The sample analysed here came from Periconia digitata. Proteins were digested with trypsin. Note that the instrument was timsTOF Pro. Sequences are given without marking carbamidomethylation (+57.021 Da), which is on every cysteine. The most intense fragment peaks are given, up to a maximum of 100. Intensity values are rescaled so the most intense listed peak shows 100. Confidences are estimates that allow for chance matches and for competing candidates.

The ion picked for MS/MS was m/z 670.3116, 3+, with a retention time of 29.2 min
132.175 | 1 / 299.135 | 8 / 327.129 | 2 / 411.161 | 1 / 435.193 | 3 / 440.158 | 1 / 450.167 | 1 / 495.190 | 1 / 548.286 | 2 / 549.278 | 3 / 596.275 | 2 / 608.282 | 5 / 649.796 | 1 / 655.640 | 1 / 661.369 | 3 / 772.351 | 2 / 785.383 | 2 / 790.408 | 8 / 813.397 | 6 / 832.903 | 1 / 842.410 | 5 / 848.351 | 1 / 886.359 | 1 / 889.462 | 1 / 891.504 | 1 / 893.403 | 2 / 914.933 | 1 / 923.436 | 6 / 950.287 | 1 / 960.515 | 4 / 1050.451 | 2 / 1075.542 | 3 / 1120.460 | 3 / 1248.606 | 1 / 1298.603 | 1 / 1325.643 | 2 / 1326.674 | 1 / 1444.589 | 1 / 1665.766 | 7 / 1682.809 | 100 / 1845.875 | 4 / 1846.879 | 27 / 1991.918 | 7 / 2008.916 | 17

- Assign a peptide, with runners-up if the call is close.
  YYGGNEHIDAVELLCQK, probability 99%

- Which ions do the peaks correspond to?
  299.135  a2
327.129  b2
411.161  b7++
548.286  y4
661.369  y5
790.408  y6
813.397  y14++
832.903  y15-H2O++
914.933  y16-NH3++
923.436  y16++
960.515  y8
1075.542  y9
1120.460  b10
1665.766  y15-NH3
1682.809  y15
1845.875  y16

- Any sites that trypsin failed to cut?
  No.

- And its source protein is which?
  Serine hydroxymethyltransferase (PDIGIT_LOCUS11891, A0A9W4UPI5), residues 74 to 90.